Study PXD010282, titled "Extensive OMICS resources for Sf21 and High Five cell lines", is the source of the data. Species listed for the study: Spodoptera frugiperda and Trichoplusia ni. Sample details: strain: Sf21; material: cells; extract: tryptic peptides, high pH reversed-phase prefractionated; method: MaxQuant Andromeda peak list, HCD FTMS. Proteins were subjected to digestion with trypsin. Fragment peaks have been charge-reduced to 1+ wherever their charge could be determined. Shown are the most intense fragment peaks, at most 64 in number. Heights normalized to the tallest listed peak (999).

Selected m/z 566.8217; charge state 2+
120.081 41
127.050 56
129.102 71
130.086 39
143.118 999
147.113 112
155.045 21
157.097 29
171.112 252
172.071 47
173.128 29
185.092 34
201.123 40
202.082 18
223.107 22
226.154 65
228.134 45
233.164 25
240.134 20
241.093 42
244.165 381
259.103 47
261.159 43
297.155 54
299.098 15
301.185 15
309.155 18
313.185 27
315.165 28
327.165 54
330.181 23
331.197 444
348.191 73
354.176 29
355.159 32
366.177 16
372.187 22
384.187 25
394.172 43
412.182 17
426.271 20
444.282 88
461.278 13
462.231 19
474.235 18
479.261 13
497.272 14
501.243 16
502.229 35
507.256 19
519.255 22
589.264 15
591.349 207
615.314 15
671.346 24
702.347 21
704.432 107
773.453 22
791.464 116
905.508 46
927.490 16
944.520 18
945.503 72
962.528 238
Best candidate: GLGNSLFISPK 0.99
Modifications: none
Elemental formula: C52H85N13O15
Calculated monoisotopic mass: 1131.6288 Da
Explained intensity: 88%
Explained peaks: y1+ at 147.113, y2+ at 244.165, y3+ at 331.197, y4+ at 444.282, y5+ at 591.349, y6+ at 704.432, y7+ at 791.464, y8+ at 905.508, y9+ at 962.528, b2+ at 171.112, b3+ at 228.134, y1-H2O+ at 129.102, y1-NH3+ at 130.086, y2-H2O+ at 226.154, y3-H2O+ at 313.185, y4-H2O+ at 426.271, y7-H2O+ at 773.453, y9-H2O+ at 944.520, y9-NH3+ at 945.503, b5-NH3+ at 412.182, b7-H2O+ at 671.346, a2+ at 143.118, int SP-CO at 157.097, int GN at 172.071, int SL-CO at 173.128, int SP at 185.092, int SL at 201.123, int NS at 202.082, int LF-CO at 233.164, int GNS-H2O at 241.093, int GNS at 259.103, int LF at 261.159, int NSL-H2O at 297.155, int NSL at 315.165, int SLF-H2O at 330.181, int SLF at 348.191, int LGNS at 372.187, int SLFI at 461.278, int NSLF at 462.231, imm(F) at 120.081